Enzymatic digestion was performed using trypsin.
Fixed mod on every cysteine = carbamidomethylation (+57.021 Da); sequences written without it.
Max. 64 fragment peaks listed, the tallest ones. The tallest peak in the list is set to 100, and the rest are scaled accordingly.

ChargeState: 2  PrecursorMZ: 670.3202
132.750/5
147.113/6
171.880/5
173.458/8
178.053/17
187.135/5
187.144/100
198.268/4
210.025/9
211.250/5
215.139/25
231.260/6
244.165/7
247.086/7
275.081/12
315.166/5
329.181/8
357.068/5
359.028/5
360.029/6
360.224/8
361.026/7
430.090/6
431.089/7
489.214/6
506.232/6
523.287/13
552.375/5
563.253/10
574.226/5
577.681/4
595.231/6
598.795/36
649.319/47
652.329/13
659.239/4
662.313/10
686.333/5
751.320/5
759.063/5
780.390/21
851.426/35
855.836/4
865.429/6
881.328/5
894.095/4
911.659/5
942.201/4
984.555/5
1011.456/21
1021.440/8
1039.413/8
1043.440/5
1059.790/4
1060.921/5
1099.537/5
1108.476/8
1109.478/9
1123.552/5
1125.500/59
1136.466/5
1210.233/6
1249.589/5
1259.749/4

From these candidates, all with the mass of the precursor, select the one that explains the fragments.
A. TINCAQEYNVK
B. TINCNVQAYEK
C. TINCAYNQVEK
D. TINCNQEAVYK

It is A, TINCAQEYNVK. Matching the b and y ions to the spectrum gives 13 for A, 9 for B, 10 for C and 9 for D.

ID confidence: 0.99
Fragment ions:
y1 147.11
y3 360.22
y4 523.29
y5 652.33
y6 780.39
y7 851.43
y8 1011.46
y8²⁺ 506.23
y9 1125.50
y9²⁺ 563.25
b2 215.14
b3 329.18
b4 489.21
y9-NH3 1108.48
a2 187.14
int. NC-CO 247.09
int. NC 275.08
y9-NH3+i 1109.48